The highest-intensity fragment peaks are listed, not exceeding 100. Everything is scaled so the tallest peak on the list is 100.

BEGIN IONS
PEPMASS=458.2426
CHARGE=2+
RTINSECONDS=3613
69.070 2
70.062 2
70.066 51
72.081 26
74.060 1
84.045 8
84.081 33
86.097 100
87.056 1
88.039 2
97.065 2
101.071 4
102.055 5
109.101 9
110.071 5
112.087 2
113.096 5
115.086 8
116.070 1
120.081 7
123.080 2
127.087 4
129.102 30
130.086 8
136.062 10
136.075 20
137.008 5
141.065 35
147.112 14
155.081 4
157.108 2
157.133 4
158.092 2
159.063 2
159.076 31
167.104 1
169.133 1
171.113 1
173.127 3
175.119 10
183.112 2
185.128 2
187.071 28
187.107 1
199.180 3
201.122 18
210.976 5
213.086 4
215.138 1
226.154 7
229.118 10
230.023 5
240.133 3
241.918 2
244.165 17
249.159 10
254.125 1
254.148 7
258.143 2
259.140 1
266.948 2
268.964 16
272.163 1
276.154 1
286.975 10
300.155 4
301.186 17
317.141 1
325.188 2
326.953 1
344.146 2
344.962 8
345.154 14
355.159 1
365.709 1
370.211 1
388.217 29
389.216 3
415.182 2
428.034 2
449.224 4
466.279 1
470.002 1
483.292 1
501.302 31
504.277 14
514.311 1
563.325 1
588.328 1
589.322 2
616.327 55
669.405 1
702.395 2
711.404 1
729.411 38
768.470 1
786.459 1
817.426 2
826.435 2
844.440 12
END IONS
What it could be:
1) ADLDISGPK	0.99
Modifications: none; Molecular formula: C39H66N10O15; Precursor error: -0.3 ppm; Cleavages seen: 8 of 8; Residues whose order the peaks leave open: none
Fragment matches:
147.112	y1
244.165	y2
301.186	y3
388.217	y4
501.302	y5
616.327	y6
729.411	y7
844.440	y8
187.071	b2
300.155	b3
415.182	b4
129.102	y1-H2O
130.086	y1-NH3
226.154	y2-H2O
483.292	y5-H2O
711.404	y7-H2O
826.435	y8-H2O
159.076	a2
272.163	a3
127.087	int GP-CO
155.081	int GP
173.127	int IS-CO
183.112	int IS-H2O
201.122	int IS
229.118	int DL
240.133	int ISG-H2O
258.143	int ISG
344.146	int DLD
70.066	imm(P)
84.081	imm(K-NH3)
86.097	imm(L/I)
88.039	imm(D)

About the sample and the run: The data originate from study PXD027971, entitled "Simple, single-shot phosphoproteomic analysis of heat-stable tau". The study covers Macaca mulatta and Rattus norvegicus. Heat-stable (boiled, high salt, beta-mercaptoethanol) brain lysate; DTT or TCEP reduction, iodoacetamide alkylation, trypsin digestion, C18 desalting; total or TiO2-enriched phosphopeptides; nanoAcquity C18 140 min gradient, Q Exactive Plus, top-20 DDA HCD. Sample details: material: dorsolateral prefrontal cortex; time: 15.5 years of age; age group: young; extract: heat-stable fraction, total lysate (unenriched). Proteins were subjected to digestion with trypsin.